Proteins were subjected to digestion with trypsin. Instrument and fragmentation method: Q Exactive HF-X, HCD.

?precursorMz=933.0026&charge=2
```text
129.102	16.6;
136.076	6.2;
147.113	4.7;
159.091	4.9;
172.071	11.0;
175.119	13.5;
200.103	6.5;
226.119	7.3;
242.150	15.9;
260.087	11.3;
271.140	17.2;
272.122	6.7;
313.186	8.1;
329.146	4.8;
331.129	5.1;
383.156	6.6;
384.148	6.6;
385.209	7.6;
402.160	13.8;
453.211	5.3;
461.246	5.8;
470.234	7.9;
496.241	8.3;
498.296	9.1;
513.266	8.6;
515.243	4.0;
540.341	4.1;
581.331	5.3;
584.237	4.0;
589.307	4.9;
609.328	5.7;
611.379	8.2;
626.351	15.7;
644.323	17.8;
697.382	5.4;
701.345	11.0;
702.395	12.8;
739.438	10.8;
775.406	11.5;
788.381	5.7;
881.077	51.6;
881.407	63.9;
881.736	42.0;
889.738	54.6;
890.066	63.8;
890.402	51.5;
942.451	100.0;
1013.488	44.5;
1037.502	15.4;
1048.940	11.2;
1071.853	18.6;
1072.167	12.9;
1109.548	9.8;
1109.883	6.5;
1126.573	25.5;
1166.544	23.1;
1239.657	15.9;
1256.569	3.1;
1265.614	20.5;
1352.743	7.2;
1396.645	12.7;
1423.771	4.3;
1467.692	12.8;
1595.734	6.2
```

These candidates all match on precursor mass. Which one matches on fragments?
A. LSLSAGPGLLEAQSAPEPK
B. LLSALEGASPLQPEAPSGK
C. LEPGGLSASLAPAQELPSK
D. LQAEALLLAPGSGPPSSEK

Candidate D. Looking at matched b and y ions, we get 4 for A, 1 for B, 1 for C and 15 for D.

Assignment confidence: 0.99
Ion assignments:
147.113	y1
644.323	y6
701.345	y7
788.381	y8
942.451	y10
1013.488	y11
1126.573	y12
1239.657	y13
1352.743	y14
1423.771	y15
242.150	b2
313.186	b3
513.266	b5
626.351	b6
739.438	b7
129.102	y1-18
1109.548	y12-17
496.241	b5-17
609.328	b6-17
226.119	APG internal
272.122	AEA internal
329.146	QAE internal
385.209	AEAL internal
Apparently also in the isolation window: NGVQAMVEFDSVQSAQR/2 at m/z 933.44, with b2 172.071, y1 175.119, b3 271.140, y4 461.246, b5 470.234, y5 589.307, y7 775.406, y9 1037.502, y10 1166.544, y11 1265.614, y12 1396.645, y13 1467.692